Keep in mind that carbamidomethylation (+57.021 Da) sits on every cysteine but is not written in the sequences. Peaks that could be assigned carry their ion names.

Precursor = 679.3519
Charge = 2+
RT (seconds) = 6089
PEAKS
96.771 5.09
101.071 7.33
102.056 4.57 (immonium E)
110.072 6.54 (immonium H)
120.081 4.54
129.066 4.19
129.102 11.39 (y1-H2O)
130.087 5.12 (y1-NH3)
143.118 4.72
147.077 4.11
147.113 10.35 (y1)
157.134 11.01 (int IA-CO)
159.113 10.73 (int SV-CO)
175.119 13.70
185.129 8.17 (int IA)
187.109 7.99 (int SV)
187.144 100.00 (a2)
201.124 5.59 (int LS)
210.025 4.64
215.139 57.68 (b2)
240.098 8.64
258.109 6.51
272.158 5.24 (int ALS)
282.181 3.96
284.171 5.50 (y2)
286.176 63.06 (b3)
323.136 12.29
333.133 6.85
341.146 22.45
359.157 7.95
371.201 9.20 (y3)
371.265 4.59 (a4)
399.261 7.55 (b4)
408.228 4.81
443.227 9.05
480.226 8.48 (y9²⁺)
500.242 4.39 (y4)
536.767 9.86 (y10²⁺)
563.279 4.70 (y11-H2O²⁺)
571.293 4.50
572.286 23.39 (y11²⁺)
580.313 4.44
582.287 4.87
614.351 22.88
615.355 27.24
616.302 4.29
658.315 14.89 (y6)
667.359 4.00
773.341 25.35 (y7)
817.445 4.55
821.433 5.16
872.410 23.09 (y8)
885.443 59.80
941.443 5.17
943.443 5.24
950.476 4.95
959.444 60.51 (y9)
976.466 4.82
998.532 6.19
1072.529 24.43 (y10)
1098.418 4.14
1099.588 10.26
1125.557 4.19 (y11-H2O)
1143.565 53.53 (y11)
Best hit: TIALSVDSAESHK
Assignment confidence: 99%
Not ruled out: none in contention
Modifications: none; Calculated mass: 1356.6885 Da; Intensity explained: 65%; Cleavages seen: 10 of 12; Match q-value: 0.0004; Observed mass: 1356.689 Da

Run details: Digestion was done with trypsin. Instrument used: Q Exactive. Fragmentation used: HCD.